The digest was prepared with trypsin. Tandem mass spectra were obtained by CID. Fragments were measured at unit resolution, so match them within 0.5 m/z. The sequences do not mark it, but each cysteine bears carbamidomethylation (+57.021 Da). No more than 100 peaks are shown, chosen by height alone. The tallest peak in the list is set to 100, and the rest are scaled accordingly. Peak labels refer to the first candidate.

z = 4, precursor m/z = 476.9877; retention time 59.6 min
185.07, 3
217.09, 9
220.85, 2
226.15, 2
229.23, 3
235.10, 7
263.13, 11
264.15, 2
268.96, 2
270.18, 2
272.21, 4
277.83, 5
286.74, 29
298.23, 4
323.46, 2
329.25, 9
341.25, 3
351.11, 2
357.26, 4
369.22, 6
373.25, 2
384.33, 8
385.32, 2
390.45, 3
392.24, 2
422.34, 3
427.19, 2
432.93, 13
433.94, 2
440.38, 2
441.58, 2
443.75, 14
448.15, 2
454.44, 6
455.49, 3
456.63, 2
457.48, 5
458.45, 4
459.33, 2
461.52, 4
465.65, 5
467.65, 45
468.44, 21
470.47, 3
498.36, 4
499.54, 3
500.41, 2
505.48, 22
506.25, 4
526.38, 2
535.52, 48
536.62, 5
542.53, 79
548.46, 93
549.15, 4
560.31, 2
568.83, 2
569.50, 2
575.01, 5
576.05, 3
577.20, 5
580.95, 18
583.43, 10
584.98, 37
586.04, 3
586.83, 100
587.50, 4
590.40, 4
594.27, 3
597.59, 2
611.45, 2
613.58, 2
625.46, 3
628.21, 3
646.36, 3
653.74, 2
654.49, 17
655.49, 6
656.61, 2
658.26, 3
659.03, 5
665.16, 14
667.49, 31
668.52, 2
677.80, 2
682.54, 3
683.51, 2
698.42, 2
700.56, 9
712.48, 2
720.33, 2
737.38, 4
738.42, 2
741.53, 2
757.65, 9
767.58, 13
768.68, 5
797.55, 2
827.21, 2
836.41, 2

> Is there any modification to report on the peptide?
None.

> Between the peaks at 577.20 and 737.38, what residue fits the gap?
Difference 160.18, in line with cysteine (C) with carbamidomethylation (residue mass 160.03).

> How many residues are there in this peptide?
It has 16 residues.

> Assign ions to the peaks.
y2 +PR 272.21 | y3 +G 329.25 | y5(2+) +DK 286.74 | y9(2+) 535.52 | y10(2+) +V 584.98 | y11(2+) +C 665.16 | y11(3+) 443.75 | y12(2+) +A 700.56 | y12(3+) 467.65 | y13(2+) +N 757.65 | y13(3+) 505.48 | y14(3+) +E 548.46 | y15(3+) +D 586.83 | b2 +FD 263.13 | b5 +ENA 577.20 | b6 +C 737.38 | b7 +V 836.41 | b11(2+) 667.49 | a2 235.10 | b6+i 738.42

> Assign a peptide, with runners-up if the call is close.
FDENACVIIRDDKGPR, very high, 99%

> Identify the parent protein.
Large ribosomal subunit protein uL14 (rplN, A6QJ82), residues 79 to 94.

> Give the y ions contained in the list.
y2, y3, y5, y9, y10, y11, y12, y13, y14 and y15.